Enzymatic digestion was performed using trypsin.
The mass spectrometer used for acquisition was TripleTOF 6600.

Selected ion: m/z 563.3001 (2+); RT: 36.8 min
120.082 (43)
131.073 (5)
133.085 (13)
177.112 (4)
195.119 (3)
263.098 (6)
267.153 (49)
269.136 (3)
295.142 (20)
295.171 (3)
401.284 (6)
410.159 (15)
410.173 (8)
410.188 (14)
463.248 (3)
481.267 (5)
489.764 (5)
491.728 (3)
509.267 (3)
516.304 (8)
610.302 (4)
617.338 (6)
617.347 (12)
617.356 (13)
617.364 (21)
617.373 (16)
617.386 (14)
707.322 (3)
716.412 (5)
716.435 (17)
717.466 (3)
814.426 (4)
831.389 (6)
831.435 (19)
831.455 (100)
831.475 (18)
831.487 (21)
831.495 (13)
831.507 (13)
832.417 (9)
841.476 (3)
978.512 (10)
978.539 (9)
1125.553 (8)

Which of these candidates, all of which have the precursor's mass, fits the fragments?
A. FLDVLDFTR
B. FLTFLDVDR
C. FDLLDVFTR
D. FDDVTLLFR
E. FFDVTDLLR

E, which is FFDVTDLLR. b and y ions with a match: 2 for A, 4 for B, 3 for C, 3 for D and 10 for E.

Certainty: 99%
Fragment ions: 120.082: Imm-F, 263.098: int FD, 267.153: a2+, 295.142: b2+, 401.284: y3+, 410.173: b3+, 481.267: y8-NH3++, 489.764: y8++, 516.304: y4+, 610.302: b5+, 617.364: y5+, 707.322: b6-H2O+, 716.435: y6+, 814.426: y7-NH3+, 831.455: y7+, 978.512: y8+